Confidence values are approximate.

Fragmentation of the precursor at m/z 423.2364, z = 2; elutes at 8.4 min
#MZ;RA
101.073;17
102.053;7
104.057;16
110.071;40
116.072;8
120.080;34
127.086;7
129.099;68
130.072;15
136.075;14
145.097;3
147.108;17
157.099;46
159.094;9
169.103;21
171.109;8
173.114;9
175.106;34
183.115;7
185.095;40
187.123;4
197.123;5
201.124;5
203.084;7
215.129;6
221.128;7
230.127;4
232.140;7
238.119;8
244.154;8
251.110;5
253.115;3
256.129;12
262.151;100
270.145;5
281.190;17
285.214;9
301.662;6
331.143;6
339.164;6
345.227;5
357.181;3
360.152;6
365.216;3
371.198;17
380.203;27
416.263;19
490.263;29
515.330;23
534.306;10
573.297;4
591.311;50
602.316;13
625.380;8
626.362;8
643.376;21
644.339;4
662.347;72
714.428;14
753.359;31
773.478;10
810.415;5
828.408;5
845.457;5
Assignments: b2+ 203.084 | y2+ 232.140 | b3+ 331.143 | y3+ 345.227 | y4+ 416.263 | y5+ 515.330 | y6-NH3+ 626.362 | y6+ 643.376 | y7+ 714.428
Suggested sequence: MAQVAIGR
Assignment confidence: 90%
PTMs: none | Elemental formula: C35H64N12O10S | Theoretical neutral mass: 844.4589 Da | Share of listed intensity explained: 11% | Cleavages seen: 6 of 7 | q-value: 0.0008

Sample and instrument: The proteins had been digested by trypsin.